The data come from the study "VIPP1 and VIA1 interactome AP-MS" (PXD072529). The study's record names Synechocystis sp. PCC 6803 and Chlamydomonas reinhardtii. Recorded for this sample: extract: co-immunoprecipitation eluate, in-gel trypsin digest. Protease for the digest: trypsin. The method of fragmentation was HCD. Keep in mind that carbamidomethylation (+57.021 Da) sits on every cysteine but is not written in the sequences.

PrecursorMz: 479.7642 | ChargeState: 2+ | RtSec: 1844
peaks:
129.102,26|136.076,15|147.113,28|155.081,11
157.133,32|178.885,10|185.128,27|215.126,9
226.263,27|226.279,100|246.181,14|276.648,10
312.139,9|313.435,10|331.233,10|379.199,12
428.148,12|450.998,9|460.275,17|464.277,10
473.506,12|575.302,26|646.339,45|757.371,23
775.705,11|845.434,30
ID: LAQADEALK
Confidence in the match: 99%
Not ruled out: none in contention
Cleavages seen: 7 of 8; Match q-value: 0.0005; Taxon: Chlamydomonas reinhardtii; Order not shown by the fragments: A7-L8
Peak annotations:
m/z 147.113: y1+
m/z 331.233: y3+
m/z 460.275: y4+
m/z 575.302: y5+
m/z 646.339: y6+
m/z 845.434: y8+
m/z 185.128: b2+
m/z 129.102: y1-H2O+
m/z 757.371: y7-NH3+
m/z 157.133: a2+